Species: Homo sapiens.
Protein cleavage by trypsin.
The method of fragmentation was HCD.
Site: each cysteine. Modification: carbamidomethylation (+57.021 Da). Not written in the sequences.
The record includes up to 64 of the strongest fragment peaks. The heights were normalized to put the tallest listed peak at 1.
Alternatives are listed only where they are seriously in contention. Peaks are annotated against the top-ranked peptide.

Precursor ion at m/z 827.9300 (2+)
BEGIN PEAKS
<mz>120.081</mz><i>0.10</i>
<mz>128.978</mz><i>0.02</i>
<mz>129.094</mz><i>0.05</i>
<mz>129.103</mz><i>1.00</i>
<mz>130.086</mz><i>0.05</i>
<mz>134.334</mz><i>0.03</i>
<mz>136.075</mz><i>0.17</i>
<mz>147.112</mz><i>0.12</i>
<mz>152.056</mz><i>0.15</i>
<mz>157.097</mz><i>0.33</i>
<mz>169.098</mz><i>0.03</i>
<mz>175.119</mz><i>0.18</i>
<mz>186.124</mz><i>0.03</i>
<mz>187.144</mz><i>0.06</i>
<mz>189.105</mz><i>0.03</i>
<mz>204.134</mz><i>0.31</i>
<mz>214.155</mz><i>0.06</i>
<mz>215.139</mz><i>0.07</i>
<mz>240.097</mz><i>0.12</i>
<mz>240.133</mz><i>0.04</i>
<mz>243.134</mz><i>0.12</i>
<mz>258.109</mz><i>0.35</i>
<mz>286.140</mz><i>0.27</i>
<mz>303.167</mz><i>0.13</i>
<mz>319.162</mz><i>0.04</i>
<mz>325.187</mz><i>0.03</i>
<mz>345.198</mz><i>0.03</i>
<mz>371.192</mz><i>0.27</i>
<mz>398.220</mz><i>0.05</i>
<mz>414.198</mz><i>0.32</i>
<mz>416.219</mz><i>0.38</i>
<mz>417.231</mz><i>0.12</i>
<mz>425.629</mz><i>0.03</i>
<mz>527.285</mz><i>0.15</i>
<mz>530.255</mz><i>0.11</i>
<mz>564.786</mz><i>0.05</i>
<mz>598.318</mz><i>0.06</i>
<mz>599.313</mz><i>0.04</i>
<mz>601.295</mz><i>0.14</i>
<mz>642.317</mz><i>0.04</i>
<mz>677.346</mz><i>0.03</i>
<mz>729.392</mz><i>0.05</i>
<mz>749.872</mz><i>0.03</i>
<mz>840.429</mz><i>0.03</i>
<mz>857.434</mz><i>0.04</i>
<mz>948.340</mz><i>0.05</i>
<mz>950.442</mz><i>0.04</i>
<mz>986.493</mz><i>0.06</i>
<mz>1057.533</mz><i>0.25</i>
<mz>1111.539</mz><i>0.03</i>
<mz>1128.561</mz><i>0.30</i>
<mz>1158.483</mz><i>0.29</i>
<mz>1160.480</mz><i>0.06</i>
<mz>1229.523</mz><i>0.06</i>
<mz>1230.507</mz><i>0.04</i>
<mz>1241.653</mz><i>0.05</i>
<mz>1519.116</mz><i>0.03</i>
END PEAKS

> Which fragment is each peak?
y(1): 147.112
y(2): 204.134
y(3): 319.162
y(4): 416.219
y(5): 530.255
y(6): 601.295
y(7): 729.392
y(8): 857.434
y(9): 986.493
y(10): 1057.533
y(11): 1128.561
y(11)^2: 564.786
y(12): 1241.653
y(14)^2: 749.872
b(1): 157.097
b(2): 286.140
b(3): 414.198
b(4): 527.285
b(5): 598.318
y(1)-NH3: 130.086
y(2)-H2O: 186.124
y(8)-NH3: 840.429
y(11)-NH3: 1111.539
a(1): 129.103
int. EQ-H2O: 240.097
int. EQ: 258.109
int. EQI: 371.192

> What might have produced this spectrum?
(+43.01)-LEQIAAEQKANPDGK
Estimated confidence: high